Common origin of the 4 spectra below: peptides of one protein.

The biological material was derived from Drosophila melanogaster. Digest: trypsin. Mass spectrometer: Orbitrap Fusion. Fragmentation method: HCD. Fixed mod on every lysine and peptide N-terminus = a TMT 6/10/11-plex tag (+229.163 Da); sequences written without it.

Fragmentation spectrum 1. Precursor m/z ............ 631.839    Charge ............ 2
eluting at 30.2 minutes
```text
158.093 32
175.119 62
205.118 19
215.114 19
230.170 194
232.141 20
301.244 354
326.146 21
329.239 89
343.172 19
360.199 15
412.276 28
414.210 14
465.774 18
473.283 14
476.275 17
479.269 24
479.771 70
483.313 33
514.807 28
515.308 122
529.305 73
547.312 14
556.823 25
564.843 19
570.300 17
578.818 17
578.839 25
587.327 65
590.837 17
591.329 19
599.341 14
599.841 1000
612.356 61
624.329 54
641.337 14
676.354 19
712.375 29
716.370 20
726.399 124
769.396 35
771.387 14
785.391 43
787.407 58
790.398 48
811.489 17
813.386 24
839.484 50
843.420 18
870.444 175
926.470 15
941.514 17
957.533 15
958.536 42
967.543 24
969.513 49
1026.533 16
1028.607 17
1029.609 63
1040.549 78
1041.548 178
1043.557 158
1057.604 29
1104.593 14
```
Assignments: y1-NH3 (158.09); y1 (175.12); y2-NH3 (215.11); tag ion (230.17); y2 (232.14); a1 (301.24); b1 (329.24); y3-NH3 (343.17); y3 (360.20); b2-CH4SO (412.28); y4 (473.28); b2 (476.28); b3-CH4SO (483.31); b3-H2O (529.31); b3 (547.31); y5-NH3 (570.30); y5 (587.33); precursor-CH4SO++ (599.84); b4-CH4SO (612.36); b4 (676.35); y6 (716.37); b5-CH4SO (726.40); y7-H2O (769.40); y7 (787.41); b5 (790.40); b6-CH4SO (839.48); y8-CH4SO (870.44); b7-CH4SO (967.54)
Candidate peptides:
  VM[+15.9949]AENLQGR	99%

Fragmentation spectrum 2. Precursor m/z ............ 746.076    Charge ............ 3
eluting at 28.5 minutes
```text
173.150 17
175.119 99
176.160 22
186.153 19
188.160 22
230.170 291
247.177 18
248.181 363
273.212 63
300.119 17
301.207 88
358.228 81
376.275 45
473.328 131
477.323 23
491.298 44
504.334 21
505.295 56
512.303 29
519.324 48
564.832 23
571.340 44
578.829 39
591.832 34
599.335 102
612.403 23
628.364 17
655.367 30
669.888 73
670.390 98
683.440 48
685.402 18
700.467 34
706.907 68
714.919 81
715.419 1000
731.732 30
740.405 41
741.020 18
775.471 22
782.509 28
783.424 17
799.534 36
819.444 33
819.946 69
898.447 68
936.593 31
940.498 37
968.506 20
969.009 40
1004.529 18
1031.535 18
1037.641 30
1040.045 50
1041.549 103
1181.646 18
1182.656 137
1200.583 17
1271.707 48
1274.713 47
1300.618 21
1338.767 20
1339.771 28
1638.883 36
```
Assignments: tag ion (230.17); a1 (273.21); internal PSD (300.12); b1 (301.21); b2 (358.23); y1 (376.28); y2 (473.33); b4 (512.30); y7++ (519.32); a5 (571.34); b5 (599.34); y3-NH3 (612.40); y10++ (669.89); y10++ 13C (670.39); y4-NH3 (683.44); y4 (700.47); precursor-NH3+++ (740.41); y5-NH3 (782.51); b7 (783.42); y5 (799.53); y13++ (819.44); b8 (898.45); y6 (936.59); y17++ (968.51); y17++ 13C (969.01); y7 (1037.64); b12 (1300.62); y10 (1338.77); y10 13C (1339.77)
Candidate peptides:
  AGPGSPSDATETHVARPK	99%

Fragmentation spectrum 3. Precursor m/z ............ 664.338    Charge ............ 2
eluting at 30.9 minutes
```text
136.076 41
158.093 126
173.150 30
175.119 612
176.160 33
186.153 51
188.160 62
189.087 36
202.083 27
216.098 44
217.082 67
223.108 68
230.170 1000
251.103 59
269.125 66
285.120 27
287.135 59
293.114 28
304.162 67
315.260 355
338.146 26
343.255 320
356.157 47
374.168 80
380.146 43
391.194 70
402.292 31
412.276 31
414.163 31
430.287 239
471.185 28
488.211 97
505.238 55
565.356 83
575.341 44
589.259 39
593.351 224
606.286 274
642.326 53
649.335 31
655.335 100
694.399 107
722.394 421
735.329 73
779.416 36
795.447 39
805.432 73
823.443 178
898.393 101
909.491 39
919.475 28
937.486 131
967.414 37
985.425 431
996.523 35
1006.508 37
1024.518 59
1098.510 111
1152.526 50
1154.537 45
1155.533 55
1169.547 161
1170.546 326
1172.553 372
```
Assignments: Y immonium (136.08); y1-NH3 (158.09); y1 (175.12); internal SE-CO (189.09); internal NS (202.08); internal TN (216.10); internal SE (217.08); internal SY-CO (223.11); tag ion (230.17); internal SY (251.10); y2-NH3 (287.14); internal YE (293.11); y2 (304.16); a1 (315.26); b1 (343.26); y3-NH3 (374.17); internal SYE (380.15); y3 (391.19); a2 (402.29); b2-H2O (412.28); b2 (430.29); y4-NH3 (488.21); y4 (505.24); a3 (565.36); b3-H2O (575.34); y5-NH3 (589.26); b3 (593.35); y5 (606.29); precursor-H2O++ (655.34); a4 (694.40); b4 (722.39); y6 (735.33); a5 (795.45); b5-H2O (805.43); b5 (823.44); y7 (898.39); a6 (909.49); b6-H2O (919.48); b6 (937.49); y8-H2O (967.41); y8 (985.43); a7 (996.52); b7-H2O (1006.51); b7 (1024.52)
Candidate peptides:
  ISYETNSER	99%

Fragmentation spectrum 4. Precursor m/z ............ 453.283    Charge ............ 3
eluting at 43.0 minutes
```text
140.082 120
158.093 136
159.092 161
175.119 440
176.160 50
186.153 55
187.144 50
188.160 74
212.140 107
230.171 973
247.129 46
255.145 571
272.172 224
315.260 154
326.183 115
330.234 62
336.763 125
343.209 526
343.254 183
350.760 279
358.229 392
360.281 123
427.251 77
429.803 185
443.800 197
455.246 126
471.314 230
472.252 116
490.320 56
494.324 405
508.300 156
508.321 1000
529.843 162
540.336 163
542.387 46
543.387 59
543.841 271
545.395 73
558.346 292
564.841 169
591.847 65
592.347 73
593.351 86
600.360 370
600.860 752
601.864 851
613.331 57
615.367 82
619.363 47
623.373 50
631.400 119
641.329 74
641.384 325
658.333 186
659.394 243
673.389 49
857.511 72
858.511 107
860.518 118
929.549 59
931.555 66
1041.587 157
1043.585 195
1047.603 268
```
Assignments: y1-NH3 (158.09); W immonium (159.09); y1 (175.12); tag ion (230.17); y2-NH3 (255.15); y2 (272.17); a1 (315.26); y3-NH3 (326.18); y3 (343.21); b1 (343.25); b2++ (350.76); b3++ (443.80); y4 (472.25); y6++ (508.30); b4++ (508.32); b5++ (543.84); y5 (658.33); internal KWE (673.39)
Candidate peptides:
  LKWEAPR	99%

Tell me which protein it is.
Bent, isoform F (bt, D1YSG0).